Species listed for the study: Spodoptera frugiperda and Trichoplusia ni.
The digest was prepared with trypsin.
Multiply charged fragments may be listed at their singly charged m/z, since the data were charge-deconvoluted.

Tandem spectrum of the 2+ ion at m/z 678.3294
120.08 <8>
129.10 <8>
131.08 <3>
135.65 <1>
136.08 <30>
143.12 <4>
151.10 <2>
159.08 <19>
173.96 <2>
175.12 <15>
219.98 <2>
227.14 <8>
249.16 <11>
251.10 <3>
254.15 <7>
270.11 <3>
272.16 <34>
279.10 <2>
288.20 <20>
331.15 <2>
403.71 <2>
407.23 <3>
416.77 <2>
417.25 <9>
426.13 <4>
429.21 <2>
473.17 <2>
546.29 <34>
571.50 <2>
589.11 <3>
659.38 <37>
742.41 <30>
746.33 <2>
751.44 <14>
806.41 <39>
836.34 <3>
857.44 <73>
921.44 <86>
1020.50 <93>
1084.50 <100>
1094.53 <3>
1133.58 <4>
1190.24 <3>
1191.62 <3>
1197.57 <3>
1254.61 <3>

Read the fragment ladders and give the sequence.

With a charge of 2+, the precursor at m/z 678.3294 amounts to 1354.644 Da as a neutral molecule.

The y series goes from the C-terminus, and its starting value is water plus a proton (19.018):
y1 175.12: +156.10 = R
y2 288.20: +113.08 = L/I
y3 417.25: +129.05 = E
y4 546.29: +129.04 = E
y5 659.38: +113.09 = L/I
y6 806.41: +147.03 = M(+15.99)
y7 921.44: +115.03 = D
y8 1084.50: +163.06 = Y
y10 1254.61: +170.11 = tentatively A + V, or G + L/I, order unknown
Remaining mass between the last y ion and MH+: 101.04 = T

The b series goes from the N-terminus, and its starting value is a proton (1.007):
b2 159.08: +158.07 = tentatively A + S, or G + T, order unknown
b3 272.16: +113.08 = L/I

Joining the ladders at b 159.08 and y 1254.61: 57.03 = G

Spectrum assigned to TGLYDM[+15.9949]IEELR (calc. 1354.644 Da). The mass differences alone cannot distinguish L from I.

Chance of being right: 0.99
Peaks accounted for: y(1) = 175.12; y(2) = 288.20; y(3) = 417.25; y(4) = 546.29; y(5) = 659.38; y(6) = 806.41; y(6) 2+ = 403.71; y(7) = 921.44; y(8) = 1084.50; y(10) = 1254.61; b(2) = 159.08; b(3) = 272.16; y(6)-CH4SO = 742.41; y(7)-CH4SO = 857.44; y(8)-CH4SO = 1020.50; b(3)-H2O = 254.15; a(2) = 131.08; int. YD-CO = 251.10; int. YD = 279.10; int. YDM[+15.9949] = 426.13; immonium Y = 136.08